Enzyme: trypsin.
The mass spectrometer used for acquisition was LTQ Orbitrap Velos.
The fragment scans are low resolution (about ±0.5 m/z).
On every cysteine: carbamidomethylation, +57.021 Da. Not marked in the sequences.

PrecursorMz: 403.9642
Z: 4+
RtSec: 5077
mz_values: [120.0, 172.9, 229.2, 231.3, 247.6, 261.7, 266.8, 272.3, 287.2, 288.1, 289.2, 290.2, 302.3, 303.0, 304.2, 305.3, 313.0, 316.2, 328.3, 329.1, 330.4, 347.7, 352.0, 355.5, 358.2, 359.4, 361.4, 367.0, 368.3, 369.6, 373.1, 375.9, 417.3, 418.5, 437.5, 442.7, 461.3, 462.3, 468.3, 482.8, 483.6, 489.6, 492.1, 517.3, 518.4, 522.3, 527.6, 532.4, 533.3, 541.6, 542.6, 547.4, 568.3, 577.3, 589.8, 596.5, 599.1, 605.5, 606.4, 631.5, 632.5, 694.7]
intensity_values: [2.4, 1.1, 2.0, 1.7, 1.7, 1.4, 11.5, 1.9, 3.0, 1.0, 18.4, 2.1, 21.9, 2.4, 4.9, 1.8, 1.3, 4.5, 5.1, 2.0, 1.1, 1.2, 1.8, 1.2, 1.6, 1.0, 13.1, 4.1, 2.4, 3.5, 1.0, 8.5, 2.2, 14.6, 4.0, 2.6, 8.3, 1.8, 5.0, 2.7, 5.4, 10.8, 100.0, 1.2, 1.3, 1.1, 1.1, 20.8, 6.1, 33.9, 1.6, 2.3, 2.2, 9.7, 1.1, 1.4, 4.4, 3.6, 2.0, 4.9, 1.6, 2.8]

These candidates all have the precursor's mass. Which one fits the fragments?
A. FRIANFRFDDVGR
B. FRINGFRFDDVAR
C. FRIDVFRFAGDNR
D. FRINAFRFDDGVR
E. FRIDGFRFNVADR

C
A count of matched b and y ions gives 10 for A, 11 for B, 20 for C, 10 for D and 14 for E.

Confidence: 99%
Annotation:
m/z 266.8: b4++ or y5++
m/z 289.2: y2
m/z 304.2: b2
m/z 316.2: b5++
m/z 361.4: y9+++ or b8+++
m/z 417.3: b3
m/z 418.5: y7++
m/z 461.3: y4
m/z 462.3: y4 isotope
m/z 489.6: y12+++
m/z 492.1: y8++
m/z 532.4: b4 or y5
m/z 541.6: y9++ or b8++
m/z 577.3: b9++
m/z 605.5: b10++
m/z 631.5: b5
m/z 632.5: b5 isotope